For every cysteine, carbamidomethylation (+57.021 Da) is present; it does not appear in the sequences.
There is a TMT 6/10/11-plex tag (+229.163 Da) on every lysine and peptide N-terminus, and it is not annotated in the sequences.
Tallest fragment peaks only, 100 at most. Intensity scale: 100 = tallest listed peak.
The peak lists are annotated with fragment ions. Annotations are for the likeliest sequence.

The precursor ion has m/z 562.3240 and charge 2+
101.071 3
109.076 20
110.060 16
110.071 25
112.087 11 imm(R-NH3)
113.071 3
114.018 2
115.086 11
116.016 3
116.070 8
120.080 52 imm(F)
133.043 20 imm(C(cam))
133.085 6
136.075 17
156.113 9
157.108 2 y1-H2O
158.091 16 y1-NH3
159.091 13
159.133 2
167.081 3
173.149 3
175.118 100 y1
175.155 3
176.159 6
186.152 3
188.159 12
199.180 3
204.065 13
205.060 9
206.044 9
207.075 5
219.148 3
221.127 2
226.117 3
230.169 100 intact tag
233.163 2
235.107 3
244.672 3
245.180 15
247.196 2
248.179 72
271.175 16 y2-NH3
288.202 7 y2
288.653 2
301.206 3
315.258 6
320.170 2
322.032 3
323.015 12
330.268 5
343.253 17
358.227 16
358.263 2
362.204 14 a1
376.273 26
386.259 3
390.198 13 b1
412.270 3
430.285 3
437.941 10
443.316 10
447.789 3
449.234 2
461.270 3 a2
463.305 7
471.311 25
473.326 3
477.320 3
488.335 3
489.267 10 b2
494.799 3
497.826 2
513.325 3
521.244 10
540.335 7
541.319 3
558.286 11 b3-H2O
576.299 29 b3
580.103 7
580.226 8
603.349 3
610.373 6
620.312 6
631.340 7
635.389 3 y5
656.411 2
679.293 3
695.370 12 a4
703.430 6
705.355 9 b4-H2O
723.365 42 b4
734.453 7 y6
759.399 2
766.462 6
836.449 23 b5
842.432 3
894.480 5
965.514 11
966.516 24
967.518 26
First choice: CVSFILR
ID confidence: near certain
Modifications: only the fixed ones
Calculated mass: 1122.6422 Da
Error: -7.8 ppm
Bond coverage: 6 of 6
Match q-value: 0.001
Observed mass: 1122.633 Da
Order not fixed by the main ion series: none

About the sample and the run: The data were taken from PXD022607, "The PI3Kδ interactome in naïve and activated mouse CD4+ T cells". Source species: Mus musculus. The sample: material: CD4+ T cell blasts; extract: streptavidin affinity purification; mixed: p110δ-AviTag vs control pull-down, unstimulated vs TCR-stimulated. Protein cleavage by trypsin. MS2 spectra: HCD, acquired on Q Exactive Plus.